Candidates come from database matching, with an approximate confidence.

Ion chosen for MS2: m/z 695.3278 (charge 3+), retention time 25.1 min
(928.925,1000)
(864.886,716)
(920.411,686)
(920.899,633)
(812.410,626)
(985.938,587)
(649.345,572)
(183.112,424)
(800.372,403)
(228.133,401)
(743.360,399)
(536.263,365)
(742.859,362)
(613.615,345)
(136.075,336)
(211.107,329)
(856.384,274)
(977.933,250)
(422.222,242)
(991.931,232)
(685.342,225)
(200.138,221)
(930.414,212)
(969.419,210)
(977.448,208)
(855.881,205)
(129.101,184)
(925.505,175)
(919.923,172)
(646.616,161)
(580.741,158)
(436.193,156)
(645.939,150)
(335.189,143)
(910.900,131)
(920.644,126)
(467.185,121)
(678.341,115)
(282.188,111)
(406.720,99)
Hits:
1. LNQEDDRC[+57.0215]QLYLNSSTK (99%)
PTMs: carbamidomethylation on C8
Elemental formula: C85H138N26O33S
Calculated mass: 2082.9640 Da
Mass error: -1.2 ppm
Explained intensity: 72%
Bond coverage: 14 of 16
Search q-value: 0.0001
Protein's organism: Caenorhabditis elegans
Annotated peaks: 129.101 (y1-18) | 136.075 (imm. Y) | 200.138 (a2) | 211.107 (b2-17) | 228.133 (b2) | 335.189 (y3) | 422.222 (y4) | 436.193 (b7^2+) | 536.263 (y5) | 649.345 (y6) | 685.342 (y11^2+) | 742.859 (y12^2+) | 743.360 (y12^2+ iso1) | 800.372 (y13^2+) | 812.410 (y7) | 855.881 (y14-18^2+) | 856.384 (y14-17^2+) | 864.886 (y14^2+) | 919.923 (y15-18^2+) | 920.411 (y15-17^2+) | 925.505 (y8) | 928.925 (y15^2+) | 969.419 (b16^2+) | 985.938 (y16^2+)

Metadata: The sample was taken from Caenorhabditis elegans. Digestion of the proteins employed trypsin. Setup: Orbitrap Exploris 480, HCD.